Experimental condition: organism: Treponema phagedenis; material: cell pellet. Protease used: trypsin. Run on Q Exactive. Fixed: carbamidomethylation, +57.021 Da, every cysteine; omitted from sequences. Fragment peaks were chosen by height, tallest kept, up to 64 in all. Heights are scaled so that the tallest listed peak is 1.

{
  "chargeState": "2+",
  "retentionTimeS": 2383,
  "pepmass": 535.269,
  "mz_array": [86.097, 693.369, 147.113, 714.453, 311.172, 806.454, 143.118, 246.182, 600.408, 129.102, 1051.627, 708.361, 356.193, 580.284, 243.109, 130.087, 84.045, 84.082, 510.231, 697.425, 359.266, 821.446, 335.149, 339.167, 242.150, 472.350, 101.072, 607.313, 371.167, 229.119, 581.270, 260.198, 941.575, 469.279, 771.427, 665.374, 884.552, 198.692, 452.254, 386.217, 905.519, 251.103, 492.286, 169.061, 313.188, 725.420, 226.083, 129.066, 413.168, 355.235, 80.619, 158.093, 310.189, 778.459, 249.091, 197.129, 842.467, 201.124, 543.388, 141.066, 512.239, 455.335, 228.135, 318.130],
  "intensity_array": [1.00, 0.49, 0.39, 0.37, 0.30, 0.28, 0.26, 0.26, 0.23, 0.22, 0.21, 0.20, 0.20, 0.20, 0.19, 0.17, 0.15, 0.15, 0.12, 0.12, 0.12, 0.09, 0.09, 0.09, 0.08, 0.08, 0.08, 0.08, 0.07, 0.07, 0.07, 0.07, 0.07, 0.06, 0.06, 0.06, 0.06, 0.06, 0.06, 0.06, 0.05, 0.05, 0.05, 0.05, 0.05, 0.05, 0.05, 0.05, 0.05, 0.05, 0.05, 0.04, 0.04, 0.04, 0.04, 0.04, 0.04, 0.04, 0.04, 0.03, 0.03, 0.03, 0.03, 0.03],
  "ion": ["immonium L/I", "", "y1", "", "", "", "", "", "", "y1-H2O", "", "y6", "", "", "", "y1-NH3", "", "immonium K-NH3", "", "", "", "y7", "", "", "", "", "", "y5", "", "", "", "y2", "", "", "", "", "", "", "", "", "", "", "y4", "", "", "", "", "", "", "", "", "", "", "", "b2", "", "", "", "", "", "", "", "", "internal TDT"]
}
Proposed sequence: M(+15.99)TITDTMLK
Posterior probability: 99%
Other possibilities: none in contention
PTMs: oxidation on M1 | Chemical formula: C44H80N10O16S2 | Explained intensity: 31% | Neutral mass: 1068.523 Da | Order taken from the database: M1-T2, T6-M7
Likely co-fragmented peptide: QGGINGALIVK/2 at m/z 535.32, with 243.109 b3, 246.182 y2, 356.193 b4, 359.266 y3, 472.350 y4, 543.388 y5, 600.408 y6, 714.453 y7, 941.575 y10